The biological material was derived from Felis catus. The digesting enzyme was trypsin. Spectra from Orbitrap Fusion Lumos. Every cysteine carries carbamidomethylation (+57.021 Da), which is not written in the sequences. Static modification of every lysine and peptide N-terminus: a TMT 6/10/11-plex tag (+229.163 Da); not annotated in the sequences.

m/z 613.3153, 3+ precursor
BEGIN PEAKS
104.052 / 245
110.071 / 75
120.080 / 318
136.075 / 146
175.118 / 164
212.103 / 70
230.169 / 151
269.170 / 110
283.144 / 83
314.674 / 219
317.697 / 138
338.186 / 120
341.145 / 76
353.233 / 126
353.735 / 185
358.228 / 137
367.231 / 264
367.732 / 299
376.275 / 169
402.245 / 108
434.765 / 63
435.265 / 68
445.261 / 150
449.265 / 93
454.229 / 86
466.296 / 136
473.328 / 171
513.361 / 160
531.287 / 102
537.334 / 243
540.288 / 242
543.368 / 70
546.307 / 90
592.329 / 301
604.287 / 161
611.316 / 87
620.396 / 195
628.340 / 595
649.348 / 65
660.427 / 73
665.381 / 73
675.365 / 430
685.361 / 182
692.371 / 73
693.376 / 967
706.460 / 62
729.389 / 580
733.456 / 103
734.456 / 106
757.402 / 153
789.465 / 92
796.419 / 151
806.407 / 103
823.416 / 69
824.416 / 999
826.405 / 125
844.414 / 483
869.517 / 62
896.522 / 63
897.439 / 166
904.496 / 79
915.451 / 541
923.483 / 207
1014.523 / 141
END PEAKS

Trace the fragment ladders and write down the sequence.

The neutral mass is 1836.924 Da for the 3+ precursor at m/z 613.3153.

y-ion ladder, read starting at the C-terminus, from H2O plus a proton (19.018):
y1 175.118: +156.100 = R
y3 402.245: +227.127 = possibly A + R, or L/I + N, or Q + V (order not shown)
y4 531.287: +129.042 = E
y5 628.340: +97.053 = P
y6 729.389: +101.049 = T
y7 844.414: +115.025 = D
y8 915.451: +71.037 = A
y9 1014.523: +99.072 = V
From the end of the y ladder to the whole peptide (MH+): 823.41 = a gap that this step does not resolve

b ladder, starting at 1.007 for a proton, read from the N-terminus:
b1 358.228: +357.221 = Q with the terminal +229.16
b2 445.261: +87.033 = S
b3 592.329: +147.068 = F
b4 693.376: +101.047 = T
b5 824.416: +131.040 = M
b6 923.483: +99.067 = V

Putting the steps together: QSFTMVADTPE[227.127]R. This is not a full sequence.

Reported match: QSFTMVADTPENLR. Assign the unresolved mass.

227.127: NL, 227.127 by calculation
Total: 1836.924 Da calculated, 1836.924 Da from the precursor.

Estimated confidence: 99%
Fragment matches:
* 104.05 = imm M
* 120.08 = imm F
* 175.12 = y1
* 230.17 = tag ion
* 314.67 = y5^2
* 341.15 = internal-PEN
* 358.23 = b1
* 402.25 = y3
* 445.26 = b2
* 454.23 = internal-PENL
* 531.29 = y4
* 592.33 = b3
* 611.32 = y5-NH3
* 628.34 = y5
* 665.38 = a4
* 675.37 = b4-H2O
* 693.38 = b4
* 729.39 = y6
* 796.42 = a5
* 806.41 = b5-H2O
* 824.42 = b5
* 826.41 = y7-H2O
* 844.41 = y7
* 897.44 = y8-H2O
* 915.45 = y8
* 923.48 = b6
* 1014.52 = y9